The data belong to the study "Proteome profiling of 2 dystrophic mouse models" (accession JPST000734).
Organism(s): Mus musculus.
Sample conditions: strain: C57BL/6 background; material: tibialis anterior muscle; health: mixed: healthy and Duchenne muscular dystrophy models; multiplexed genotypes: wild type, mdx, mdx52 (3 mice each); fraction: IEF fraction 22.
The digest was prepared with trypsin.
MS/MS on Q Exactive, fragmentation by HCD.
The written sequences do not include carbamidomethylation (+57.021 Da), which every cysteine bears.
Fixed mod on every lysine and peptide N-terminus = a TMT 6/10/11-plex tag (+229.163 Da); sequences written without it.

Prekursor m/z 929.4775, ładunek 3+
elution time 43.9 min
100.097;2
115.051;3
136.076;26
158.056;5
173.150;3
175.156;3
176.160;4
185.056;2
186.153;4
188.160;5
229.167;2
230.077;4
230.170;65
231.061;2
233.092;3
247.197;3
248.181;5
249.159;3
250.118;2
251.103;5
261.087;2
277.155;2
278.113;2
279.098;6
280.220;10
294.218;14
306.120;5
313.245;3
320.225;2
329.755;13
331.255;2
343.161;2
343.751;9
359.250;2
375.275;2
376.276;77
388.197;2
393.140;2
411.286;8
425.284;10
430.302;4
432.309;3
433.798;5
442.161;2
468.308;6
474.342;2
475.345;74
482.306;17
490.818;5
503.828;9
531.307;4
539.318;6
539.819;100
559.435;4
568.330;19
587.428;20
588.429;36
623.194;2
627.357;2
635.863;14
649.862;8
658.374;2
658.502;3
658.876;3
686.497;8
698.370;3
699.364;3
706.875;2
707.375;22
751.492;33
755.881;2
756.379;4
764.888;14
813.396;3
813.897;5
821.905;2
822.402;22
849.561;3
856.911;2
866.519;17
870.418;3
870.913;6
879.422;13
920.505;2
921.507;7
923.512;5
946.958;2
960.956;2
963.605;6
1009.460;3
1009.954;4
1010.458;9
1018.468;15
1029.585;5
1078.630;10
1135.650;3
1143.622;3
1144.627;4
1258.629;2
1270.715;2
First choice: KVYNDGYDDDNYDYIVK
Confidence: very strong
Precursor mass error: +1.8 ppm | Intensity explained: 80% | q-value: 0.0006 | Measured neutral mass: 2785.411 Da | Residues whose order the peaks leave open: none
Assigned peaks:
136.08 → Y immonium
230.08 → internal ND
230.17 → intact tag
231.06 → internal DD
249.16 → internal YI-CO
250.12 → internal YN-CO
251.10 → internal YD-CO
277.16 → internal YI
278.11 → internal YN
279.10 → internal YD
294.22 → b(1)²⁺
343.75 → b(2)²⁺
359.25 → y(1)-NH3
376.28 → y(1)
393.14 → internal YND
425.28 → b(3)²⁺
442.16 → internal YDY
475.35 → y(2)
482.31 → b(4)²⁺
531.31 → b(5)-NH3²⁺
539.82 → b(5)²⁺
559.44 → a(1)
568.33 → b(6)²⁺
587.43 → b(1)
588.43 → y(3)
649.86 → b(7)²⁺
658.50 → a(2)
686.50 → b(2)
698.37 → b(8)-H2O²⁺
707.38 → b(8)²⁺
751.49 → y(4)
755.88 → b(9)-H2O²⁺
756.38 → b(9)-NH3²⁺
764.89 → b(9)²⁺
813.40 → b(10)-H2O²⁺
813.90 → b(10)-H2O²⁺+i
822.40 → b(10)²⁺
849.56 → b(3)
866.52 → y(5)
870.42 → b(11)-H2O²⁺
870.91 → b(11)-NH3²⁺
879.42 → b(11)²⁺
960.96 → b(12)²⁺
963.61 → b(4)
1009.46 → b(13)-H2O²⁺
1009.95 → b(13)-NH3²⁺
1010.46 → b(13)-NH3²⁺+i
1018.47 → b(13)²⁺
1029.59 → y(6)
1078.63 → b(5)
1135.65 → b(6)
1143.62 → y(7)
1144.63 → y(7)+i